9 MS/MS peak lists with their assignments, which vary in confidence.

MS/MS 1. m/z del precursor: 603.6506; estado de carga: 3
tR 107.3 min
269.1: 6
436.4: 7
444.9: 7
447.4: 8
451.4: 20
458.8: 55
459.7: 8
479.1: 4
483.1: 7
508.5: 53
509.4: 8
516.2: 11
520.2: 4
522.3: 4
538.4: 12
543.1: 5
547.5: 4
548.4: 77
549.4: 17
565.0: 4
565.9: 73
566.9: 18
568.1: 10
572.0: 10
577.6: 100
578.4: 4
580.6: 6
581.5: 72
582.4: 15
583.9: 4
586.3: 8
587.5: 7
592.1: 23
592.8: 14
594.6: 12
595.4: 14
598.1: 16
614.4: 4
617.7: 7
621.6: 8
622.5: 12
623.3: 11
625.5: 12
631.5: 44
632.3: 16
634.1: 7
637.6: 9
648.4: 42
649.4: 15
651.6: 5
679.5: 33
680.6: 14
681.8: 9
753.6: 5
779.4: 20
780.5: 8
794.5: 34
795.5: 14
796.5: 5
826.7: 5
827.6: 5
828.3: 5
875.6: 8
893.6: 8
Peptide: (+304.21)-MPDMHVN(+0.98)MPK(+304.21) (high, 98%)
Matched intensity: 57%
Order not shown by the fragments: P2-D3
Explained peaks:
m/z 436.4: b1
m/z 447.4: y5++
m/z 451.4: y1
m/z 458.8: b5++ or y9+++
m/z 508.5: b6++
m/z 548.4: y2
m/z 549.4: y2 isotope
m/z 565.9: b7++
m/z 581.5: y7++
m/z 622.5: b8-H2O++
m/z 631.5: b8++
m/z 648.4: b3
m/z 649.4: b3 isotope
m/z 679.5: y3
m/z 680.6: y3 isotope
m/z 779.4: b4
m/z 780.5: b4 isotope
m/z 794.5: y4
m/z 795.5: y4 isotope
m/z 893.6: y5

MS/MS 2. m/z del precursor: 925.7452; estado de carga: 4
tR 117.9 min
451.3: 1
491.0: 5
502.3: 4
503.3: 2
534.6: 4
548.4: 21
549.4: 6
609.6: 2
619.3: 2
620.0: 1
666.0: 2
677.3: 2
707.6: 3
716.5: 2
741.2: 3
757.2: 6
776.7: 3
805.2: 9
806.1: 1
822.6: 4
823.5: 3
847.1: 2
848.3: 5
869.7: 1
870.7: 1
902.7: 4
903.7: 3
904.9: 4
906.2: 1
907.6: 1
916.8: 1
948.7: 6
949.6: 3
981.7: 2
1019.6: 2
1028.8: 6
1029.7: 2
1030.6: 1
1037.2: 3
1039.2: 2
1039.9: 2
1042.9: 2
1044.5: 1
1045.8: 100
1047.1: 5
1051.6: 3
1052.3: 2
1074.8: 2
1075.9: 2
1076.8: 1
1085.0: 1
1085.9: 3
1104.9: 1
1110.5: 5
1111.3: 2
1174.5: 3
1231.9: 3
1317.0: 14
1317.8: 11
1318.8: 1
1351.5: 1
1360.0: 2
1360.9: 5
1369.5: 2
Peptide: (+304.21)-HSQC(+57.02)SEAIITVLC(+57.02)GTEGAQDGLSK(+304.21)PK(+304.21) as its M+1 isotope (medium, 70%); (+304.21)-HSQC(+57.02)SEAIITVLC(+57.02)GTEGAQ(+0.98)DGLSK(+304.21)PK(+304.21) (very low, 10%)
The extra dalton could be deamidation or an isotope peak.
Explained peaks (top candidate):
m/z 491.0: y3++
m/z 548.4: y2
m/z 549.4: y2 isotope
m/z 666.0: b9++
m/z 716.5: b10++
m/z 805.2: y10++
m/z 902.7: b13++
m/z 948.7: y13++
m/z 981.7: b15++
m/z 1028.8: y14++
m/z 1045.8: b16++
m/z 1074.8: b17++
m/z 1317.0: b22++

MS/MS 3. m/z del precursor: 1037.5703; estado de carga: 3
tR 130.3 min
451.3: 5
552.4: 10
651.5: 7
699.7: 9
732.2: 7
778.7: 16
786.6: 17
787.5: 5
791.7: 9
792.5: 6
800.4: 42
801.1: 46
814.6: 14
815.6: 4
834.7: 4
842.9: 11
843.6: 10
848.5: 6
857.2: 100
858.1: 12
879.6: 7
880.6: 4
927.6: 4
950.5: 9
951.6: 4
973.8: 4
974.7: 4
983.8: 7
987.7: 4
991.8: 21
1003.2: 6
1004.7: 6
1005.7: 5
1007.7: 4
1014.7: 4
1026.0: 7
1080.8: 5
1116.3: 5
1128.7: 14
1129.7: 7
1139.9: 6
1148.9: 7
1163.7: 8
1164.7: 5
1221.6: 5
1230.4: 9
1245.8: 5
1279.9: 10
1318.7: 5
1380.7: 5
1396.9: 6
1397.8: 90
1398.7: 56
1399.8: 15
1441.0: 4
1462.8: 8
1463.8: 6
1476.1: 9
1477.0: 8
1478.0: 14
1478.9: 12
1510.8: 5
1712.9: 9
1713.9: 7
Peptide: (+304.21)-GLGFSIAGGVGNQHIPGDNSIYVTK(+304.21) as its M+1 isotope (medium, 70%); (+304.21)-GLGFSIAGGVGN(+0.98)QHIPGDNSIYVTK(+304.21) (very low, 10%)
Explained peaks (top candidate):
m/z 451.3: y1
m/z 552.4: y2
m/z 651.5: y3
m/z 699.7: y10++
m/z 791.7: b14-H2O++
m/z 800.4: b14++
m/z 814.6: y4
m/z 857.2: b15++
m/z 879.6: b6
m/z 880.6: b6 isotope
m/z 927.6: y5
m/z 950.5: b7
m/z 951.6: b7 isotope
m/z 991.8: b18++
m/z 1007.7: b8
m/z 1014.7: y6
m/z 1080.8: y18++
m/z 1116.3: y19++
m/z 1128.7: y7
m/z 1129.7: y7 isotope
m/z 1148.9: b21++
m/z 1163.7: b10
m/z 1164.7: b10 isotope
m/z 1230.4: b22++
m/z 1279.9: b23++
m/z 1318.7: y23++
m/z 1380.7: y10-NH3
m/z 1397.8: y10
m/z 1398.7: y10 isotope
m/z 1462.8: b13
m/z 1463.8: b13 isotope
m/z 1510.8: y11
m/z 1712.9: b15
m/z 1713.9: b15 isotope

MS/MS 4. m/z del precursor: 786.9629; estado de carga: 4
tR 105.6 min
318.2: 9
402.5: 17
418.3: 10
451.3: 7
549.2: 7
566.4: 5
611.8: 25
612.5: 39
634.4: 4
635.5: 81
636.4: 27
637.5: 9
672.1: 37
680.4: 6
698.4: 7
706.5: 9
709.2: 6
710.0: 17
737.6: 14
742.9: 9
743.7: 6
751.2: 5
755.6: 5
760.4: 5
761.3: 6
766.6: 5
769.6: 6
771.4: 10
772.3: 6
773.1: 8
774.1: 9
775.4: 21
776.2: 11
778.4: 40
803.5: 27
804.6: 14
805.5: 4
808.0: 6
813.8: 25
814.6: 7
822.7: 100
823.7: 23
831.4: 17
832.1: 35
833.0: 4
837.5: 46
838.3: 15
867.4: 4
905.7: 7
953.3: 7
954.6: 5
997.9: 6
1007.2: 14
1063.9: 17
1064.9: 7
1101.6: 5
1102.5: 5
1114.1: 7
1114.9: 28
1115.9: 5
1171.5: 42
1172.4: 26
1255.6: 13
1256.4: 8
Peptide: (+304.21)-LPTSSK(+304.21)PPGAVPSNALTNPAPSK(+304.21) as its M+1 isotope (low, 40%); (+304.21)-LPTSSK(+304.21)PPGAVPSN(+0.98)ALTNPAPSK(+304.21) (very low, 30%); (+304.21)-LPTSSK(+304.21)PPGAVPSNALTN(+0.98)PAPSK(+304.21) (very low, 15%)
Explained peaks (top candidate):
m/z 318.2: y3++
m/z 402.5: y5++
m/z 418.3: b1
m/z 451.3: y1
m/z 566.4: y8++
m/z 611.8: b6++
m/z 635.5: y3
m/z 636.4: y3 isotope
m/z 706.5: y4
m/z 737.6: b9++
m/z 751.2: y12++
m/z 773.1: b10++
m/z 803.5: y5
m/z 804.6: y5 isotope
m/z 822.7: b11++
m/z 905.7: b13-H2O++
m/z 1007.2: b15++
m/z 1063.9: b16++
m/z 1114.1: b17++
m/z 1171.5: b18++
m/z 1255.6: b20++ or y20-H2O++

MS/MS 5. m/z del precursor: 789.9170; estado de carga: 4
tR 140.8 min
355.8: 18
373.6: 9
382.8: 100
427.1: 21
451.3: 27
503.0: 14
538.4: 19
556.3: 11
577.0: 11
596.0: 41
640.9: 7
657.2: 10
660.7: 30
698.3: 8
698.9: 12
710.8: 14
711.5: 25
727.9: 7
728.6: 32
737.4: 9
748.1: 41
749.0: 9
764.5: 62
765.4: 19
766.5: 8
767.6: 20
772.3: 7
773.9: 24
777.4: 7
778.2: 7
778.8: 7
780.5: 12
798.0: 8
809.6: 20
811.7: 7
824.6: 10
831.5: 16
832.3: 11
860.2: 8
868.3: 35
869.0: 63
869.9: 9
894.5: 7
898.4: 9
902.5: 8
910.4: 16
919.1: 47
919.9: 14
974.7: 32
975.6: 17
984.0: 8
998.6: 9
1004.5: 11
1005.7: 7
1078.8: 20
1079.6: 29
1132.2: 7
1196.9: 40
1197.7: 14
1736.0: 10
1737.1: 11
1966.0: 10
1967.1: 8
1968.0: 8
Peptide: (+304.21)-QGSSLNLFEDVQITEPEAEPESK(+304.21) as its M+1 isotope (fairly high, 95%)
Matched intensity: 55%
Order not shown by the fragments: Q1-L5, N6-L7, F8-E9, D10-V11, P16-A18, P20-E21
Explained peaks:
m/z 382.8: y4++
m/z 451.3: y1
m/z 503.0: b7++
m/z 538.4: y2
m/z 596.0: y8++
m/z 640.9: b9++
m/z 660.7: y9++
m/z 710.8: y10++
m/z 748.1: b11++
m/z 764.5: y4
m/z 765.4: y4 isotope
m/z 767.6: y11++
m/z 777.4: b5
m/z 831.5: y12++
m/z 868.3: b13++
m/z 919.1: b14++
m/z 974.7: b15-H2O++
m/z 984.0: b15++
m/z 1004.5: b7
m/z 1005.7: b7 isotope
m/z 1132.2: b18++
m/z 1196.9: b19++
m/z 1736.0: b13
m/z 1737.1: b13 isotope
m/z 1966.0: b15
m/z 1967.1: b15 isotope

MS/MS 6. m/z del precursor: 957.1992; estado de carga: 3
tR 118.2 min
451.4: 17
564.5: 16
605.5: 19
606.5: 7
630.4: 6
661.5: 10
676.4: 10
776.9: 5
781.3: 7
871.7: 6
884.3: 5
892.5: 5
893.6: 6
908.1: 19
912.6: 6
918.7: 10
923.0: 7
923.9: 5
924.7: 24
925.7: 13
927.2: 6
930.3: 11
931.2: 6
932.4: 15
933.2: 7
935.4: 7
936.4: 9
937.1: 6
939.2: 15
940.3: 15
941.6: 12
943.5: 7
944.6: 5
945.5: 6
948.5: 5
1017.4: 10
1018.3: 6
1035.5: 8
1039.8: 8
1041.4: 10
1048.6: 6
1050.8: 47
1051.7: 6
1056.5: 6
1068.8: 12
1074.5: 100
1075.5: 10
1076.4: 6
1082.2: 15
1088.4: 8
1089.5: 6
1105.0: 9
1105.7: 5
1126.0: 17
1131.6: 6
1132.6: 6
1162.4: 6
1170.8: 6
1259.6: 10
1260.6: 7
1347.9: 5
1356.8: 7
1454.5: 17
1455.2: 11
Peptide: (+304.21)-SK(+304.21)S(+79.97)PGLGAPEEPQEIPLK(+304.21) (very low, 30%); (+304.21)-Y(+79.97)GVSRIAYSK(+304.21)DFETLK(+304.21) (very low, 20%)
Explained peaks (top candidate):
m/z 451.4: y1
m/z 564.5: y2
m/z 661.5: y3
m/z 893.6: b3-H3PO4
m/z 924.7: precursor-H3PO4+++
m/z 935.4: b13-H3PO4++
m/z 940.3: y15++
m/z 1048.6: b14++
m/z 1056.5: b15-H3PO4++
m/z 1088.4: b4
m/z 1089.5: b4 isotope
m/z 1105.0: b16-H3PO4++ or b15++

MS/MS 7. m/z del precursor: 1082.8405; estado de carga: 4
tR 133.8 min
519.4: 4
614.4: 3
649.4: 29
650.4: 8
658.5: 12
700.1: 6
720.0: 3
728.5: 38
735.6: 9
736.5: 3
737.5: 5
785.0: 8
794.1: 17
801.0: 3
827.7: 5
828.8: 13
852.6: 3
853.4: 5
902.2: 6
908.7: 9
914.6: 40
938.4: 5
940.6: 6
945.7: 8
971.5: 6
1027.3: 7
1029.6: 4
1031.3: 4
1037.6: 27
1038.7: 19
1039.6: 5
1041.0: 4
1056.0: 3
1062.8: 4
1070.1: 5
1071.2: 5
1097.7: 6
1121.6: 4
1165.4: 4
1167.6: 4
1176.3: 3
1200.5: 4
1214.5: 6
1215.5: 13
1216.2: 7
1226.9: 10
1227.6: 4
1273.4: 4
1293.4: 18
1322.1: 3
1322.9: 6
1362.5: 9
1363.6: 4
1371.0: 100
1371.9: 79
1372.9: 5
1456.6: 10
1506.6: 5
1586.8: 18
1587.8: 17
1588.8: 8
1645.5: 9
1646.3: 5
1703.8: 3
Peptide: (+304.21)-VSSAPGPADQTTGIPTITSTSYSFGEK(+304.21)PIVNYK(+304.21) as its M+2 isotope (high, 98%)
Matched intensity: 59%
Order not shown by the fragments: V1-A4, P5-A8, D9-T11, T12-I14, P15-I17, T18-S21, Y22-S23, G25-E26, Y32-K33
Explained peaks:
m/z 519.4: y6++
m/z 614.4: y2
m/z 649.4: b4
m/z 650.4: b4 isotope
m/z 658.5: b11++
m/z 728.5: y3
m/z 735.6: y7++
m/z 794.1: b14++
m/z 827.7: y4
m/z 828.8: y9++
m/z 902.2: y10++
m/z 914.6: y19+++
m/z 940.6: y5
m/z 971.5: b8
m/z 1027.3: y12++
m/z 1037.6: y6
m/z 1038.7: y6 isotope
m/z 1215.5: y16++
m/z 1226.9: y29+++
m/z 1371.0: y19++
m/z 1506.6: y22++
m/z 1586.8: b14
m/z 1587.8: b14 isotope
m/z 1645.5: b27++

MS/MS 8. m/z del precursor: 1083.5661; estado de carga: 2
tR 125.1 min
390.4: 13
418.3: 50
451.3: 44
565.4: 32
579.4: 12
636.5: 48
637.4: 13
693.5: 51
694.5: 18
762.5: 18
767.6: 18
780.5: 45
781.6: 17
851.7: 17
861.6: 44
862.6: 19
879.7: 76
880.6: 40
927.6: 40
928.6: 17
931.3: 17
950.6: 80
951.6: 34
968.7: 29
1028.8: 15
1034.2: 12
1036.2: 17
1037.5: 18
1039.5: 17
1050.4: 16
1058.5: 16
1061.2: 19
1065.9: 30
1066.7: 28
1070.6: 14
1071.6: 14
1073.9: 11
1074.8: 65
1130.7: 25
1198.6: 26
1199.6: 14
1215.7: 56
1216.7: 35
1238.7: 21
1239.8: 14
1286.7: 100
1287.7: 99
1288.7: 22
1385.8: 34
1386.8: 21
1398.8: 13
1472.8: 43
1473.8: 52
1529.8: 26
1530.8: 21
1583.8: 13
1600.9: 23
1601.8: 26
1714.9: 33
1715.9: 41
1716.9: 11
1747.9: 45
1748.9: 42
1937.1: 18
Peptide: (+304.21)-LFQSVAQC(+57.02)C(+57.02)MGQK(+304.21) as its M+1 isotope (high, 99%)
Matched intensity: 76%
Order not shown by the fragments: Q7-C8
Explained peaks:
m/z 390.4: a1
m/z 418.3: b1
m/z 451.3: y1
m/z 565.4: b2
m/z 579.4: y2
m/z 636.5: y3
m/z 637.4: y3 isotope
m/z 693.5: b3
m/z 694.5: b3 isotope
m/z 762.5: b4-H2O
m/z 767.6: y4
m/z 780.5: b4
m/z 781.6: b4 isotope
m/z 851.7: a5
m/z 861.6: b5-H2O
m/z 879.7: b5
m/z 880.6: b5 isotope
m/z 927.6: y5
m/z 928.6: y5 isotope
m/z 950.6: b6
m/z 951.6: b6 isotope
m/z 1070.6: y6-NH3
m/z 1198.6: y7-NH3
m/z 1199.6: y7-NH3 isotope
m/z 1215.7: y7
m/z 1216.7: y7 isotope
m/z 1238.7: b8
m/z 1239.8: b8 isotope
m/z 1286.7: y8
m/z 1287.7: y8 isotope
m/z 1385.8: y9
m/z 1386.8: y9 isotope
m/z 1398.8: b9
m/z 1472.8: y10
m/z 1529.8: b10
m/z 1530.8: b10 isotope
m/z 1583.8: y11-NH3
m/z 1600.9: y11
m/z 1601.8: y11 isotope
m/z 1714.9: b12
m/z 1715.9: b12 isotope
m/z 1747.9: y12
m/z 1748.9: y12 isotope

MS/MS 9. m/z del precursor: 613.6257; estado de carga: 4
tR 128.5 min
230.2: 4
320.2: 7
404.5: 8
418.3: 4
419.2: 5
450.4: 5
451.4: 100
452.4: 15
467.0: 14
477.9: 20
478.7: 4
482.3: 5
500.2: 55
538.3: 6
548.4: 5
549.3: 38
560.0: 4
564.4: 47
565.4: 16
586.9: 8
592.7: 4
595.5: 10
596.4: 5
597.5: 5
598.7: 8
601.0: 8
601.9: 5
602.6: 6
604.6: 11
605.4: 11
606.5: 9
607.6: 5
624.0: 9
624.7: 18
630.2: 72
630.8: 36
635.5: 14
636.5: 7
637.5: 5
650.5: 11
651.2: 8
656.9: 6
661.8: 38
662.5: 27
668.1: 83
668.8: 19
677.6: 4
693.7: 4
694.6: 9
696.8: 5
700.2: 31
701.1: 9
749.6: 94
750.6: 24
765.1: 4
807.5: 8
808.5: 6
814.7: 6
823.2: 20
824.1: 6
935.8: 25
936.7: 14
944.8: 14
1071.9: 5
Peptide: (+304.21)-K(+304.21)VTGASFVVFN(+0.98)GALK(+304.21) (fairly high, 95%)
Matched intensity: 39%
Order not shown by the fragments: K1-V8, N11-G12
Explained peaks:
m/z 404.5: y5++
m/z 451.4: y1
m/z 452.4: y1 isotope
m/z 477.9: y6++
m/z 564.4: y2
m/z 565.4: y2 isotope
m/z 635.5: y3
m/z 636.5: y3 isotope
m/z 650.5: y9++ or b7++
m/z 700.2: b8++
m/z 749.6: b9++
m/z 807.5: y5
m/z 823.2: b10++
m/z 935.8: b13-H2O++
m/z 944.8: b13++

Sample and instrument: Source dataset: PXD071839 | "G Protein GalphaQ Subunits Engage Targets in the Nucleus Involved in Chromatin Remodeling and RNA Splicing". Organism: Homo sapiens. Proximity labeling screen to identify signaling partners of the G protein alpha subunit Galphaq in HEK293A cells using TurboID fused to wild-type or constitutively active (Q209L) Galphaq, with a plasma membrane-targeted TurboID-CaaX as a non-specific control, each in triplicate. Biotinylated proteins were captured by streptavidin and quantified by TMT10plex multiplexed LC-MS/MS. The proteins were cleaved with trypsin. Tandem mass spectra were obtained on Orbitrap Fusion by means of CID fragmentation. The fragment scans are low resolution (about ±0.5 m/z).